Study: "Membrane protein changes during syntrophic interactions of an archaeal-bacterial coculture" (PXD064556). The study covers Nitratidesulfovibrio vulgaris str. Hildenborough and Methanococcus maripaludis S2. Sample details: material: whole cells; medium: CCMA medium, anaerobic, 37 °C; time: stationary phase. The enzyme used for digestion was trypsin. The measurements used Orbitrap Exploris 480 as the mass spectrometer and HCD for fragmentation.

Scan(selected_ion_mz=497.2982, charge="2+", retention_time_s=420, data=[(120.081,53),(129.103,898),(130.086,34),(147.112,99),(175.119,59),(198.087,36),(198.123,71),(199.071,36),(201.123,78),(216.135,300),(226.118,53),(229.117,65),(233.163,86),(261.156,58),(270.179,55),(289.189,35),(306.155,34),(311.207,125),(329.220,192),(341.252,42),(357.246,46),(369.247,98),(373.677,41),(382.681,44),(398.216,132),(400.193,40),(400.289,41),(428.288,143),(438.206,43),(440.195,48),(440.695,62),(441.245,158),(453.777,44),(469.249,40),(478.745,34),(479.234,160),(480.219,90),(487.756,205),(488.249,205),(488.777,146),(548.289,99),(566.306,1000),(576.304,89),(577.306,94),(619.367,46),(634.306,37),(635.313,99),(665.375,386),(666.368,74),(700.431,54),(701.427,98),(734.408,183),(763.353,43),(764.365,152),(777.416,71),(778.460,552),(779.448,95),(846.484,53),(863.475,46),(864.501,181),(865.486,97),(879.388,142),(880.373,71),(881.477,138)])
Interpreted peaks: y1-H2O (129.103); y1-NH3 (130.086); y1 (147.112); b2-H2O (198.123); b2 (216.135); y3 (261.156); PAH internal (306.155); b3-H2O (311.207); b3 (329.220); y4 (398.216); b4 (428.288); y9++ (453.777); y5 (469.249); y6 (566.306); y7 (665.375); y8 (778.460)
ID: SKLVPAHGGK, 0.99
Formula: C44H76N14O12 | Bonds covered: 8 of 9 | Observed mass: 992.582 Da | Stretches of unproven order: none